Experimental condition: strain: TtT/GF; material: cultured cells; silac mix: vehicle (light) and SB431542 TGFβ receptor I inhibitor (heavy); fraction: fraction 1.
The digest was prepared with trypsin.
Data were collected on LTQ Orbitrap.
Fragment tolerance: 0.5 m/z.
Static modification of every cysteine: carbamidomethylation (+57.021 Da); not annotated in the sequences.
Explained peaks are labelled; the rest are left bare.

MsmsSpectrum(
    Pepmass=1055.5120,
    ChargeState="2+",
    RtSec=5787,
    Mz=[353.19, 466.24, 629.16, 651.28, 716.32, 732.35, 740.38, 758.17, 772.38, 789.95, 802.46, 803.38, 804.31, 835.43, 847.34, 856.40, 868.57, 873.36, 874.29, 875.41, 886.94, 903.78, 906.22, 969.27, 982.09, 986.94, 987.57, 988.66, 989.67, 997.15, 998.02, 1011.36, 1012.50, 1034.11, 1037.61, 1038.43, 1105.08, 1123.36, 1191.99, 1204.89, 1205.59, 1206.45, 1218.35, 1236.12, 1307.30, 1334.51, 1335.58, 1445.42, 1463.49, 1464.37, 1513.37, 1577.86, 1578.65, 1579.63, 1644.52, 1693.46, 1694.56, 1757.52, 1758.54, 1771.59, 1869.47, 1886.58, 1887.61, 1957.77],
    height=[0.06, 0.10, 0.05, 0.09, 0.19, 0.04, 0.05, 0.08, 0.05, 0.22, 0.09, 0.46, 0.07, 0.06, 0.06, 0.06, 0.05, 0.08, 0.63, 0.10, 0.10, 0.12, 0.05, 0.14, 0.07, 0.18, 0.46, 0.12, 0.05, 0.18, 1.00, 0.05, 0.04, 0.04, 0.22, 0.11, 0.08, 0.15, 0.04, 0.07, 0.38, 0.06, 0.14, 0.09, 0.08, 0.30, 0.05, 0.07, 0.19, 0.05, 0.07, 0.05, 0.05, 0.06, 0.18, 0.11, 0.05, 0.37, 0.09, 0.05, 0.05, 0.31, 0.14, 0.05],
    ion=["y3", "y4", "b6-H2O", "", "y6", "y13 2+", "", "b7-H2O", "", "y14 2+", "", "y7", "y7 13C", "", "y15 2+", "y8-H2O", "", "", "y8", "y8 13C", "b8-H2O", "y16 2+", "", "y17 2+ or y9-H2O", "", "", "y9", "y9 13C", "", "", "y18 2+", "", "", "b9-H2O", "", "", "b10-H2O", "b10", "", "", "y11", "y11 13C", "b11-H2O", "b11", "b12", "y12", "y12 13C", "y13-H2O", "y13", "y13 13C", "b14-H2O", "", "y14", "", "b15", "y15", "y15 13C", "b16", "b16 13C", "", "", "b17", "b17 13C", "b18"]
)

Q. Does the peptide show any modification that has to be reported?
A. Yes, it is modified: a heavy SILAC label on K19.

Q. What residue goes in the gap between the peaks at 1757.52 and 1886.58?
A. Gap of 129.06 observed, consistent with residue mass 129.04 for glutamate (E).

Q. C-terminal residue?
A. That is lysine (K).

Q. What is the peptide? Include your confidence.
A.
* DGMLDDEEFALASHLIEAK[+6.0201]	99%

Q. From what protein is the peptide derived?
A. EH domain-containing protein 2 (Ehd2, Q8BH64), residues 498 to 516.

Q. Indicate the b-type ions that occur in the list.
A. b10, b11, b12, b15, b16, b17 and b18.